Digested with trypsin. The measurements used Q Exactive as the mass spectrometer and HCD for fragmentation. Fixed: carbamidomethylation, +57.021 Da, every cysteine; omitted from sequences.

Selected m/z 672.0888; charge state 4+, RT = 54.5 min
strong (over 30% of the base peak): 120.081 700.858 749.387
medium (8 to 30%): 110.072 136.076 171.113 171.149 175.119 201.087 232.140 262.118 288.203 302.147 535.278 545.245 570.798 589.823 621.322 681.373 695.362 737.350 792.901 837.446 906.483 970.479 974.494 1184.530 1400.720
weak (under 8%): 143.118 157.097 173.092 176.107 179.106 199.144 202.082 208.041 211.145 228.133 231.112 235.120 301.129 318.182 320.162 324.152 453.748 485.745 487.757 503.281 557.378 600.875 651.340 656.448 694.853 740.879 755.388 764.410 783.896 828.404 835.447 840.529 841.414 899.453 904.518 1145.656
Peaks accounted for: imm. F (120.081); y2 (288.203); y8 (970.479); y11++ (621.322); imm. H (110.072); y8-CH4SO (906.483); imm. Y (136.076); y5 (681.373); y10++ (570.798); b4 (545.245); b10 (1184.530); y1 (175.119); y9++ (535.278); y12++ (694.853); y6-CH4SO (764.410); y9-CH4SO++ (503.281); y8++ (485.745); y8-CH4SO++ (453.748); y6 (828.404); y7 (899.453); b6 (755.388); y7-CH4SO (835.447)
Candidates:
#1 FPHYPLEADNIFTAVAAM[Oxidation]HQQLR - 0.99
Formula: C122H181N33O34S | Calculated mass: 2684.3169 Da | Mass error: +3.4 ppm | Share of listed intensity explained: 41% | Cleavages seen: 13 of 22 | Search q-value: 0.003 | Neutral mass: 2684.326 Da